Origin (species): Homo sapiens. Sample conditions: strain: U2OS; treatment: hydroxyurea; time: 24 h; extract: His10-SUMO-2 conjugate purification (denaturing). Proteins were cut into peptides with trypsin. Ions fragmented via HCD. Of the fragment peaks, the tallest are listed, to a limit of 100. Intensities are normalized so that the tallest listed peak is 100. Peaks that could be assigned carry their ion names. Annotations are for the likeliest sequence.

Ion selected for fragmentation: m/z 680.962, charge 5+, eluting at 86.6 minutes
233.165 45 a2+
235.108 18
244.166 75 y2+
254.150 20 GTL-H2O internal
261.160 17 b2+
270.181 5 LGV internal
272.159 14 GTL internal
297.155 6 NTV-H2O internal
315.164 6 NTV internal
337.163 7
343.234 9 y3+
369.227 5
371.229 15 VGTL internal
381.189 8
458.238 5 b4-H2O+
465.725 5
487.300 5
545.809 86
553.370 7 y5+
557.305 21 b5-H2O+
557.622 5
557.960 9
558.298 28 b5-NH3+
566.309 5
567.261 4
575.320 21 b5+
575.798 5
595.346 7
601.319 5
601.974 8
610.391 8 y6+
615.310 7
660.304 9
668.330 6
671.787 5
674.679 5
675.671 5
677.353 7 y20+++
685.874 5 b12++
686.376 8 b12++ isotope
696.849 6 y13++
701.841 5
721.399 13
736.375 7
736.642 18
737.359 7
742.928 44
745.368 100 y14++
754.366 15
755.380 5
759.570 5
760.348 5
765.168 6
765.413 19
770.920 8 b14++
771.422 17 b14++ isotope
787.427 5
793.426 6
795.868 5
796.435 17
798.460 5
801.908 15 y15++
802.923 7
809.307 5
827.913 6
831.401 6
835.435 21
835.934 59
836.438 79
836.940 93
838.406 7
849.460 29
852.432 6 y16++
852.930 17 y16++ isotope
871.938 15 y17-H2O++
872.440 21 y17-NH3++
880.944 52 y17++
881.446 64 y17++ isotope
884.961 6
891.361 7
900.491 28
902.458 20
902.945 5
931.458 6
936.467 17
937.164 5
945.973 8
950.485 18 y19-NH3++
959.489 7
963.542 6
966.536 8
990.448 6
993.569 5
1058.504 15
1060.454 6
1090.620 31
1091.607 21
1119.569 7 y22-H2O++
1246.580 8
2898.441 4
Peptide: LFNTVIVNKDPELGVGTLPEHDSQDAGPIVPK picked at isotope +1
Assignment confidence: fairly confident
Modifications: none
Formula: C152H243N39O49
Theoretical neutral mass: 3398.7722 Da
Share of listed intensity explained: 42%
Organism: Homo sapiens
Neutral mass: 3399.774 Da (M+1 peak)
Order not fixed by the main ion series: L1-F2, N3-V5, I6-E12, L13-G14, E20-A26, P28-I29, P31-K32